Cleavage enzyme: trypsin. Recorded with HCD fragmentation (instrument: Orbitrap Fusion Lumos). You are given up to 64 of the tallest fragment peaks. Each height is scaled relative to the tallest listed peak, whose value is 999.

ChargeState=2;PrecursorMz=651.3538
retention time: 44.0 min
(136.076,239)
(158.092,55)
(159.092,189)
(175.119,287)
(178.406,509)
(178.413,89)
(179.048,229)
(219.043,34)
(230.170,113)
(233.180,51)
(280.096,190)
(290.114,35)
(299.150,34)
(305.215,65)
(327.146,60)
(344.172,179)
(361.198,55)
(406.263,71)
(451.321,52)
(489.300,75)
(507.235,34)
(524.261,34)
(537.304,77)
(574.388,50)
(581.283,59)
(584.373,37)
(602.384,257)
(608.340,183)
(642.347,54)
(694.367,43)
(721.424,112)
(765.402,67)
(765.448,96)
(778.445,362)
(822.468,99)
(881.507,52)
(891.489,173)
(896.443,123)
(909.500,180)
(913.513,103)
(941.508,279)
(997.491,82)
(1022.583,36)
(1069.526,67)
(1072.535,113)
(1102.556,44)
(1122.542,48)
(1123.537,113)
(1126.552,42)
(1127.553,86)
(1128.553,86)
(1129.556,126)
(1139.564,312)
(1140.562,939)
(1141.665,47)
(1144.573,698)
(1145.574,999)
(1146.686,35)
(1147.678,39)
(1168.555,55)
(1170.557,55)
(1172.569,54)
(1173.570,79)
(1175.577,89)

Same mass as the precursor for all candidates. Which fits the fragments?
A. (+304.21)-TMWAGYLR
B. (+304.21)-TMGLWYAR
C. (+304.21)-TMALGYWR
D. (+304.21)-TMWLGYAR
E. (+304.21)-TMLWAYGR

Answer: C

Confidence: near certain
Peaks accounted for: 136.076 [immonium Y], 158.092 [y1-NH3], 159.092 [immonium W], 175.119 [y1], 305.215 [intact tag], 344.172 [y2-NH3], 361.198 [y2], 406.263 [b1], 507.235 [y3-NH3], 524.261 [y3], 537.304 [b2], 581.283 [y4], 608.340 [b3], 642.347 [prec-H2O²⁺], 694.367 [y5], 721.424 [b4], 765.402 [y6], 778.445 [b5], 896.443 [y7], 913.513 [a6], 941.508 [b6]